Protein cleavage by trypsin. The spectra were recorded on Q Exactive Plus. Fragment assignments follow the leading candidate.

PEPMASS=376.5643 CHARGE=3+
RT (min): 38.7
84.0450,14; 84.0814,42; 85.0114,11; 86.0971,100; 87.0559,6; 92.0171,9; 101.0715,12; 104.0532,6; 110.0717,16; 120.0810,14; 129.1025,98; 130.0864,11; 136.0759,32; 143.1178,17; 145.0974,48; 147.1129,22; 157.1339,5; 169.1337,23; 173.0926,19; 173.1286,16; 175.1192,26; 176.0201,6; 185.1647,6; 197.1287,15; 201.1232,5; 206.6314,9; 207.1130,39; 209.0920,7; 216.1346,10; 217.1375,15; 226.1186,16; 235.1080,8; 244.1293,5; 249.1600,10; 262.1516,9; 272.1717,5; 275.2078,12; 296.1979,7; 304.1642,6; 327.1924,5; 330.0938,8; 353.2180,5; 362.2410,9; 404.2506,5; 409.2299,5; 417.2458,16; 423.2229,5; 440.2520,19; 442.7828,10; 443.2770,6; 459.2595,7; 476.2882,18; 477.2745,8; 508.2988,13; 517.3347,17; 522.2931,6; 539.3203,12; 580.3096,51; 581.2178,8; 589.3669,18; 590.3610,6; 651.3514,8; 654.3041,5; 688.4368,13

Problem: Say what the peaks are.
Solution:
- 147.1129: y1 +K
- 275.2078: y2 +K
- 362.2410: y3 +S
- 476.2882: y4 +N
- 589.3669: y5 +L
- 688.4368: y6 +V
- 442.7828: y8^2 +PV
- 244.1293: b2 +DK
- 440.2520: b4 +PV
- 539.3203: b5 +V
- 129.1025: y1-H2O
- 130.0864: y1-NH3
- 459.2595: y4-NH3
- 226.1186: b2-H2O
- 423.2229: b4-NH3
- 522.2931: b5-NH3
- 216.1346: a2
- 296.1979: internal-PVV
- 84.0814: immonium K-NH3
- 86.0971: immonium L/I
- 87.0559: immonium N

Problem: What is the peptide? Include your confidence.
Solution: DKPVVLNSKK
Match confidence: very strong, 99%